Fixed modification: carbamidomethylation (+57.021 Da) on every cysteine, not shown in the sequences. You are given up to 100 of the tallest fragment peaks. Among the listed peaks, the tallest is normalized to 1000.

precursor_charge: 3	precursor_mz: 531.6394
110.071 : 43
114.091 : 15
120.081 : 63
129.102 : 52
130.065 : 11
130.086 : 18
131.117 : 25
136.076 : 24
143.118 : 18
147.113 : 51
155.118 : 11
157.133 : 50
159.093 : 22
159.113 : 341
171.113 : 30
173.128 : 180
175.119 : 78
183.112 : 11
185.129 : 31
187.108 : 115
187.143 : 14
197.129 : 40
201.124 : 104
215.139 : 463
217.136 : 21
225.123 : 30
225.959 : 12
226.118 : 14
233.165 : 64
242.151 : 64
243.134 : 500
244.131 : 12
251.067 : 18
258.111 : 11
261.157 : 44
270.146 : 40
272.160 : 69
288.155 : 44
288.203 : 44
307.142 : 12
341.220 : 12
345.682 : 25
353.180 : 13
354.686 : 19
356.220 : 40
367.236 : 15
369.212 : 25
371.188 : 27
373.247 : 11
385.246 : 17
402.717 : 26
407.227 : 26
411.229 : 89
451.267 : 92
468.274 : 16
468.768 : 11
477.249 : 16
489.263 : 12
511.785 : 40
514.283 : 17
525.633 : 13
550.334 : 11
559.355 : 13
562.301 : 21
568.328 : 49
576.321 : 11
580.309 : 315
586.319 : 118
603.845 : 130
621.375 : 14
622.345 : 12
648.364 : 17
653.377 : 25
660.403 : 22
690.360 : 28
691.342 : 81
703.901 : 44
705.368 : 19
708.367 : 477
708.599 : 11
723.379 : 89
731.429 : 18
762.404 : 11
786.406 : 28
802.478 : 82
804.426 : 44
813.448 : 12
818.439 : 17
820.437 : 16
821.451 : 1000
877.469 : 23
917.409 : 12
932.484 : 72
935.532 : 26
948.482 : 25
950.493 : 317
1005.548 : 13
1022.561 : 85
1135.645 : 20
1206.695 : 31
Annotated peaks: 147.113 y1 | 261.157 y2 | 489.263 y4 | 586.319 y5 | 723.379 y6 | 935.532 y8 | 468.274 y8++ | 1022.561 y9 | 511.785 y9++ | 1135.645 y10 | 568.328 y10++ | 1206.695 y11 | 603.845 y11++ | 653.377 y12++ | 703.901 y13++ | 187.108 b2 | 288.155 b3 | 129.102 y1-H2O | 130.086 y1-NH3 | 244.131 y2-NH3 | 705.368 y6-H2O | 402.717 y7-H2O++ | 270.146 b3-H2O | 369.212 b4-H2O | 159.113 a2 | 525.633 parent-H2O+++ | 272.160 int(TVA) | 385.246 int(TVAL) | 110.071 immonium H
What it could be: {"SVTVALSLVHPEVNK": "99%"}
Precursor error: +1.9 ppm | Share of listed intensity explained: 24% | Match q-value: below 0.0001 | Neutral mass: 1591.896 Da
Another precursor seems to contribute: LELQEYLR, 2+, precursor 532.29. Ions: 175.119 y1 | 243.134 b2 | 288.203 y2 | 356.220 b3 | 451.267 y3 | 580.309 y4 | 708.367 y5 | 821.451 y6 | 950.493 y7

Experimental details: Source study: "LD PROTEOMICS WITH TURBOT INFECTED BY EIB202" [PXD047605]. The specimen is from Scophthalmus maximus. Sample conditions: material: liver lipid droplets; time: 48 hours post-injection; treatment: PBS injection (control). Enzyme used for proteolysis: trypsin. Precursors were fragmented using HCD; instrument: Q Exactive HF.